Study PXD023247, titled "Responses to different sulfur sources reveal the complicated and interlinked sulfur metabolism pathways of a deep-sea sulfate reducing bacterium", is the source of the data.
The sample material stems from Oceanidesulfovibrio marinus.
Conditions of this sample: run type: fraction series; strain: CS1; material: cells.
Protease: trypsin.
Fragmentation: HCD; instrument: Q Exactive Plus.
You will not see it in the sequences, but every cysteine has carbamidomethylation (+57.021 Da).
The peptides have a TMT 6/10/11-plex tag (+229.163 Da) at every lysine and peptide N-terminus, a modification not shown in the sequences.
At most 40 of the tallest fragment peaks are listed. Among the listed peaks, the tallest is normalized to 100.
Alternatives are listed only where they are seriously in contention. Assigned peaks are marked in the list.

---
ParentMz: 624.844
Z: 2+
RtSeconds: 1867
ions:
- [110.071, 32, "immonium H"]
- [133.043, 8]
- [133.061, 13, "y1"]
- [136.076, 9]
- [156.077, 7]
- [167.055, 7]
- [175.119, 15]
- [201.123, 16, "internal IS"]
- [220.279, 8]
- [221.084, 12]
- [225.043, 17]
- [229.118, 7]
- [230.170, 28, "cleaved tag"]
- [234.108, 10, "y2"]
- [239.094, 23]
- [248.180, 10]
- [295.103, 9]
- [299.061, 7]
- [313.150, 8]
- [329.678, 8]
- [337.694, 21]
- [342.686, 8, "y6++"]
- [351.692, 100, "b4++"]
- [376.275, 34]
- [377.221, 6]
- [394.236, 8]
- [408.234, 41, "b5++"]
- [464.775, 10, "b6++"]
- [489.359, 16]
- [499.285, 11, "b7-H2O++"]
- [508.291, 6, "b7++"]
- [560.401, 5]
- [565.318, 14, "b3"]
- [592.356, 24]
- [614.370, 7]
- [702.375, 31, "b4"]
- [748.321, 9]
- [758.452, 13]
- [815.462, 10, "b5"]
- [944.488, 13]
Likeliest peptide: SFTHIISTN
Probability correct: 0.98
Lower-ranked matches: none close
Modified residues: only the fixed ones; Molecular formula: C53[13C]4H90N13[15N]O17; Calculated monoisotopic mass: 1247.6713 Da; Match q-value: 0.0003; Peptide ends: one end was not made by the enzyme